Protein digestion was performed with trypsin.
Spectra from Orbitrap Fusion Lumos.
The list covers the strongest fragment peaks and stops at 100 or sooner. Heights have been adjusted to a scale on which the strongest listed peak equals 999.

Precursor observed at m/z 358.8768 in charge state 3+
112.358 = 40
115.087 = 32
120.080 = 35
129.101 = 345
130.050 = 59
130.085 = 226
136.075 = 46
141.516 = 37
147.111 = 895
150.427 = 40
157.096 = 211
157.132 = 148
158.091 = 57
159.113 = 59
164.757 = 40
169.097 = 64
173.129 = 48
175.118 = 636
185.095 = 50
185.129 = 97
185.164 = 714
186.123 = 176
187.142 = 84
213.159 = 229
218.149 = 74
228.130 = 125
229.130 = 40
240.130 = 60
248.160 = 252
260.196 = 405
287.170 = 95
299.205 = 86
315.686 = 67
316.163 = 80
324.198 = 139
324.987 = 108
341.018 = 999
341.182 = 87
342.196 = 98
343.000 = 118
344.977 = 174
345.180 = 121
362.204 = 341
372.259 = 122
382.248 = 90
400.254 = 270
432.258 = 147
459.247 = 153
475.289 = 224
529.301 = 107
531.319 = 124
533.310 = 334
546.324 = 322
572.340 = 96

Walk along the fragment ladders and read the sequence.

The precursor at m/z 358.8768 with charge 3+ has a neutral mass of 1073.609 Da.

y fragments, read from the C-terminus, starting with one water and one proton (19.018):
y1 147.111: +128.093 = K
y2 248.160: +101.049 = T
y3 362.204: +114.044 = N
y4 475.289: +113.085 = L/I
y5 546.324: +71.035 = A
How far from the last y ion to MH+? 528.29 = a stretch of undetermined residues

Starting from a proton (1.007), the b series reads from the N-terminus:
b2 186.123: +185.116 = a mass that would fit G + K
b3 287.170: +101.047 = T
b4 400.254: +113.084 = L/I
b5 529.301: +129.047 = E

Partial sequence: [185.116]TLEALNTK. Each L may be isoleucine.

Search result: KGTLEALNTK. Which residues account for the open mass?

185.116 = KG (calculated 185.116)
Calculated mass 1073.608 Da; observed 1073.609 Da.

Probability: 99%
Explained peaks: 129.101 = y1-H2O | 130.085 = y1-NH3 | 147.111 = y1 | 169.097 = b2-NH3 | 186.123 = b2 | 248.160 = y2 | 287.170 = b3 | 345.180 = y3-NH3 | 362.204 = y3 | 372.259 = a4 | 382.248 = b4-H2O | 400.254 = b4 | 475.289 = y4 | 529.301 = b5 | 546.324 = y5